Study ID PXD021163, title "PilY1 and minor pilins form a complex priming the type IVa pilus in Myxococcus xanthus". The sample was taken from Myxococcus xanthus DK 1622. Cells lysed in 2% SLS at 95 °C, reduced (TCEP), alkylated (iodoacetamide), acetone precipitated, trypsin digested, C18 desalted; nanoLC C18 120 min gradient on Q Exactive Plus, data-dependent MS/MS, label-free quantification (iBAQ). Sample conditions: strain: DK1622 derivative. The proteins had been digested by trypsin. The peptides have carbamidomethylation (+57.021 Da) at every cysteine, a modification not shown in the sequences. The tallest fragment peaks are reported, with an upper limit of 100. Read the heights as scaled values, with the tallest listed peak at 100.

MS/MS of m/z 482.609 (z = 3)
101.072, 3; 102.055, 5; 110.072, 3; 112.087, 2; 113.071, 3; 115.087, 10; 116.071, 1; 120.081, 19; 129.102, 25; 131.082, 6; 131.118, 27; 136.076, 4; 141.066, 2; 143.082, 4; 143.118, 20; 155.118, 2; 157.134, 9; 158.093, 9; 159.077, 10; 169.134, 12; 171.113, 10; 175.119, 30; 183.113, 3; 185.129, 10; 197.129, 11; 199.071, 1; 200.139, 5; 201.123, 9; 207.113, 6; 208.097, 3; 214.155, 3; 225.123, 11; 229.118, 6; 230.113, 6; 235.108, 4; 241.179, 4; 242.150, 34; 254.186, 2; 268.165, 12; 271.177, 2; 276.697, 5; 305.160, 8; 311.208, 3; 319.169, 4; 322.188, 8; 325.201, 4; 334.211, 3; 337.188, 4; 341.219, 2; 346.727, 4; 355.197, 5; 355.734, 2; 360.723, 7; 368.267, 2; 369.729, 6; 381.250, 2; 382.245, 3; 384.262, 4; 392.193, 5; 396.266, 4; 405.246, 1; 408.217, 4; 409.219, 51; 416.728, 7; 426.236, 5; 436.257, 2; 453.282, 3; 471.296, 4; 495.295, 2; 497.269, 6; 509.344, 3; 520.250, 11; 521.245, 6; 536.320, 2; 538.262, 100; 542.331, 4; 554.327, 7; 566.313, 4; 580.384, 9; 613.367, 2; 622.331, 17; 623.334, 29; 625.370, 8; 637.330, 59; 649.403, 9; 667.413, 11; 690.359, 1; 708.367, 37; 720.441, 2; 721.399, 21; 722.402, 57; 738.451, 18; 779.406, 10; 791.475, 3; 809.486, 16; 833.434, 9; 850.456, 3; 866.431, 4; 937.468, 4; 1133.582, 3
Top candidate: LAKPVASAAVESFR, 99%
Elemental formula: C65H108N18O19
Matched intensity: 66%
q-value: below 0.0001
Protein match: Peptidase, M14 family (MXAN_0964, Q1DDP8)
Protein positions: 426-439
Residues the ladder does not order: L1-A2, K3-V5
Fragment matches: y_1 = 175.119 | y_2 = 322.188 | y_3 = 409.219 | y_4 = 538.262 | y_5 = 637.330 | y_5(2+) = 319.169 | y_6 = 708.367 | y_7 = 779.406 | y_8 = 866.431 | y_9 = 937.468 | b_2 = 185.129 | b_5 = 509.344 | b_6 = 580.384 | b_7 = 667.413 | b_7(2+) = 334.211 | b_8 = 738.451 | b_8(2+) = 369.729 | b_9 = 809.486 | b_9(2+) = 405.246 | y_1-NH3 = 158.093 | y_2-NH3 = 305.160 | y_3-NH3 = 392.193 | y_4-H2O = 520.250 | y_6-H2O = 690.359 | b_4-NH3(2+) = 197.129 | b_7-H2O = 649.403 | b_7-H2O(2+) = 325.201 | b_8-H2O = 720.441 | b_8-H2O(2+) = 360.723 | b_9-H2O = 791.475 | a_2 = 157.134 | internal AA-CO = 115.087 | internal AS-CO = 131.082 | internal AS-H2O = 141.066 | internal AA = 143.082 | internal VA-CO = 143.118 | internal AS = 159.077 | internal VA = 171.113 | internal AK = 200.139 | internal VE-CO = 201.123 | internal SF-CO = 207.113 | internal VE = 229.118 | internal ASA = 230.113 | internal SF = 235.108 | internal AAV = 242.150 | internal PVA = 268.165 | internal PVAS = 355.197 | internal PVASA = 426.236 | internal PVASAA = 497.269 | immonium E = 102.055 | immonium R-NH3 = 112.087 | immonium F = 120.081